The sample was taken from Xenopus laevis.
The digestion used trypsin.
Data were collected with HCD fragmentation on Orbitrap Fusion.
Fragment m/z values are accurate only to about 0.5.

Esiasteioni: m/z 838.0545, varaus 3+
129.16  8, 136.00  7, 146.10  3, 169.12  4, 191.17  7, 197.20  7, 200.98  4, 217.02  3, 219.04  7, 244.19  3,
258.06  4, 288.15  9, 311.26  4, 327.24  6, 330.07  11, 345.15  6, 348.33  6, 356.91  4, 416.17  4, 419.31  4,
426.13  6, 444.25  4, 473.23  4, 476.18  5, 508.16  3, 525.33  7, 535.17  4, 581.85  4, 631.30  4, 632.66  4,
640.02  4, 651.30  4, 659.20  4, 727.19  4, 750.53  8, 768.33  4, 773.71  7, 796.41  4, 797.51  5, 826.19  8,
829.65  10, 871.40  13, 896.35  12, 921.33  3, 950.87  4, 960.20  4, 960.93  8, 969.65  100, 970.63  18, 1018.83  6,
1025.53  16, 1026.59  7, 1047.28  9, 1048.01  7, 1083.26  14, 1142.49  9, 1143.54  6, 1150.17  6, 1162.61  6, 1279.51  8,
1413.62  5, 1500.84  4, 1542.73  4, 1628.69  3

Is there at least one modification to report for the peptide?
Nope.

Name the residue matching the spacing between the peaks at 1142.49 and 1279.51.
The match is histidine (H): gap 137.02, residue mass 137.06.

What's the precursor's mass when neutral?
Computed: 2511.142 Da. Method: (m/z − 1.00728) × 3.

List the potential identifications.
{"MSEAGVPVIEGYHGDDQSDQHLK": "99%"}

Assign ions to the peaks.
y1-18 (129.16) | Imm-Y (136.00) | a2 (191.17) | b2 (219.04) | b6(2+) (288.15) | b3-18 (330.07) | b5 (476.18) | y4 (525.33) | y11-18(2+) (631.30) | y13(2+) (750.53) | b16(2+) (829.65) | y15(2+) (871.40) | y17(2+) (969.65) | y19(2+) (1047.28) | y20(2+) (1083.26) | y10 (1142.49) | y10 M+1 (1143.54) | y11 (1279.51) | b15 (1542.73) | y14 (1628.69)

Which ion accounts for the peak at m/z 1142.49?
m/z 1142.49 is labelled y10, which refers to the last 10 residues (GDDQSDQHLK), charge 1+.

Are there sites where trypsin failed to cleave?
None present.